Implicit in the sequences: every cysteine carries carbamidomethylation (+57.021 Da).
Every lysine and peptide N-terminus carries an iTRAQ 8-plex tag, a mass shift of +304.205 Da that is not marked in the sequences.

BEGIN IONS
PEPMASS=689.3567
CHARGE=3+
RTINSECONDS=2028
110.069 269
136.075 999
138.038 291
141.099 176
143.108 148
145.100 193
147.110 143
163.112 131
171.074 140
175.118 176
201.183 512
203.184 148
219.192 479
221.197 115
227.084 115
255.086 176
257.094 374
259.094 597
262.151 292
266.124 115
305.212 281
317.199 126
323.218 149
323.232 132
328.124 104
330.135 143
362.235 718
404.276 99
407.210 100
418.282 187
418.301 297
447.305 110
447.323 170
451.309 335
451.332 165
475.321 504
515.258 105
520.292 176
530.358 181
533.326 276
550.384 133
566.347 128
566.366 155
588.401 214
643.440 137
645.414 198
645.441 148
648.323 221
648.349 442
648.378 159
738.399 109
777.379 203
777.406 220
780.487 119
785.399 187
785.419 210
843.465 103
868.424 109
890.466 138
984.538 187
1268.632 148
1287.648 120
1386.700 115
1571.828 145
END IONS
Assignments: 110.069 H immonium | 136.075 Y immonium | 175.118 y1 | 305.212 cleaved tag | 407.210 y3 | 418.301 b1 | 520.292 y4 | 533.326 b2 | 648.349 b3 | 777.406 b4 | 785.399 y6 | 890.466 b5
Possible peptides:
1. LN[Deamidated]DELYEVHQIMTR: 0.99
Molecular formula: C83[13C]7H144N23[15N]O29S; Theoretical neutral mass: 2065.0457 Da; Precursor error: +1.2 ppm; Matched intensity: 25%; Bond coverage: 9 of 13; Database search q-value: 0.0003; Residues the ladder does not order: Y6-V8, H9-Q10, M12-T13

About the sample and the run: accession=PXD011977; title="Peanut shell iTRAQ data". This sample is of Arachis hypogaea origin. Sample conditions: run type: fraction series; material: shell; extract: high-pH reversed-phase peptide fraction; itraq channels: mixed treatment conditions. The peptides come from proteins digested with trypsin. MS instrument: TripleTOF 5600.